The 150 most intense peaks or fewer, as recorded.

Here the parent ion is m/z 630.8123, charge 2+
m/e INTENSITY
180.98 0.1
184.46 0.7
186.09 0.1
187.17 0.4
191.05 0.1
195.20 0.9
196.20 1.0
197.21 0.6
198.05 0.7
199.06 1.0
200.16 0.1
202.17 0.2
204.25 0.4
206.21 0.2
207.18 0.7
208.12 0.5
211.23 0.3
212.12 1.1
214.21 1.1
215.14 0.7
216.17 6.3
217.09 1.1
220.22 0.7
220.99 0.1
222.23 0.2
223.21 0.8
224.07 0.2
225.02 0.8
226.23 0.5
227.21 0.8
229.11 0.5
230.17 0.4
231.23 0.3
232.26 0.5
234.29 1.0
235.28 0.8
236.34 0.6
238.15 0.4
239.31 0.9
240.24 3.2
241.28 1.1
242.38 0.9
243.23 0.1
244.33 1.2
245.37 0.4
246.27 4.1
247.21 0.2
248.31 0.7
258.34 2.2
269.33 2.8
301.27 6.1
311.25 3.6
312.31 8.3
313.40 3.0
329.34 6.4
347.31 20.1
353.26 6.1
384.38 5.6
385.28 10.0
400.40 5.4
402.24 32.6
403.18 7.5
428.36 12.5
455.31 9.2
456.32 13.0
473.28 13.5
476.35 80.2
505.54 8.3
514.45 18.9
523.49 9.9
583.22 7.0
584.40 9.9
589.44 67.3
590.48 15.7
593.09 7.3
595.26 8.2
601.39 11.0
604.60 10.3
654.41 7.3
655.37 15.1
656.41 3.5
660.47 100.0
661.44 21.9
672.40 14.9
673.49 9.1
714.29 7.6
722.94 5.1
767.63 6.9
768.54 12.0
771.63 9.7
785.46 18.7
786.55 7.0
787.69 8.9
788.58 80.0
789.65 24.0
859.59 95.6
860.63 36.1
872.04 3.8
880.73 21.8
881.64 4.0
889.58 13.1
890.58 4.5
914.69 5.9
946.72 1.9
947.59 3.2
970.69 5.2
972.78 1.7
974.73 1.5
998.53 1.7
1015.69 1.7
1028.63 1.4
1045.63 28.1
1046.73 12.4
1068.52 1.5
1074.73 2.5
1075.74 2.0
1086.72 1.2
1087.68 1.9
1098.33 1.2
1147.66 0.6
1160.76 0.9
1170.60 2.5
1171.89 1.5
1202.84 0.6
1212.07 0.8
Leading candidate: TNE[+57.0215]AQAIETAR
Est. probability: 90%
Modified residues: carbamidomethylation on E3; Elemental formula: C50H85N17O21; Precursor error: -0.4 ppm; Matched intensity: 76%; Precursor neutral mass: 1259.610 Da
Identified fragments:
ion	m/z
b2	216.17
y2	246.27
y3-H2O	329.34
y3	347.31
b3-H2O	384.38
b3-NH3	385.28
b3	402.24
b3 13C	403.18
b4-H2O	455.31
b4-NH3	456.32
b4	473.28
y4	476.35
y9-H2O^2+	514.45
y9^2+	523.49
b5-NH3	584.40
y5	589.44
y5 13C	590.48
b5	601.39
b6-H2O	654.41
b6-NH3	655.37
b6-NH3 13C	656.41
y6	660.47
y6 13C	661.44
b6	672.40
b7-NH3	768.54
b7	785.46
b7 13C	786.55
y7	788.58
y7 13C	789.65
y8	859.59
y8 13C	860.63
y9	1045.63
y9 13C	1046.73

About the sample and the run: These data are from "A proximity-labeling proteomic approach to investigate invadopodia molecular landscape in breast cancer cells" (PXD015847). The sample was prepared from Homo sapiens. The sample: strain: MDA-MB-231; material: cells; extract: avidin pulldown of biotinylated proteins. Enzyme: trypsin. Data acquired on LTQ Orbitrap Velos. Low-resolution MS/MS; allow 0.5 m/z on fragment masses.